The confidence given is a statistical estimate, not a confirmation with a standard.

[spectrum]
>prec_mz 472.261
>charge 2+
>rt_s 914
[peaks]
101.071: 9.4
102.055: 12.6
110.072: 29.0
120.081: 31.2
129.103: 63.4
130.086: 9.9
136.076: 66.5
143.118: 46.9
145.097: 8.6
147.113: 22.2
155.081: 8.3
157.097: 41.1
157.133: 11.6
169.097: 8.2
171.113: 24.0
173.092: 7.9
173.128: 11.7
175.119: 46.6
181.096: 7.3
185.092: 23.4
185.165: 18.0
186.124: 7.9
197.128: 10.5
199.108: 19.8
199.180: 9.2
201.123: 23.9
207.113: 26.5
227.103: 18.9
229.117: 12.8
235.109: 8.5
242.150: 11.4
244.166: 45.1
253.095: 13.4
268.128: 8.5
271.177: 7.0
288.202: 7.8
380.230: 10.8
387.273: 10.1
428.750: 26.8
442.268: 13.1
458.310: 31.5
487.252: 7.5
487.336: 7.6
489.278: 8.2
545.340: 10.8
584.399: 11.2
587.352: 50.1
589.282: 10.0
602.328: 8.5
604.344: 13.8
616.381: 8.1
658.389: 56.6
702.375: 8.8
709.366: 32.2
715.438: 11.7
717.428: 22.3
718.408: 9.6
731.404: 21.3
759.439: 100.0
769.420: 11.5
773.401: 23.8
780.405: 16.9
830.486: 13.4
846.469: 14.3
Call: SPTAEAVLR
Assignment confidence: 90%
Mods: none
Calculated mass: 942.5134 Da
Explained intensity: 32%
Bond coverage: 8 of 8
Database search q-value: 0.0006
Source protein: protein-tyrosine-phosphatase (VC_1041, Q9KT64)
Position in protein: 15-23
Peak assignments: 102.055 imm E | 157.097 a2 | 175.119 y1 | 185.092 b2 | 268.128 b3-H2O | 271.177 y2-NH3 | 288.202 y2 | 387.273 y3 | 428.750 y8(2+) | 458.310 y4 | 587.352 y5 | 658.389 y6 | 759.439 y7

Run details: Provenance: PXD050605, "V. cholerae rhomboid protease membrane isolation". Species: Vibrio cholerae O1 biovar El Tor str. N16961. Conditions of this sample: strain: N16961; material: membrane fraction; fraction: gel band 10. Digestion was done with trypsin. Instrument | Orbitrap Fusion Lumos.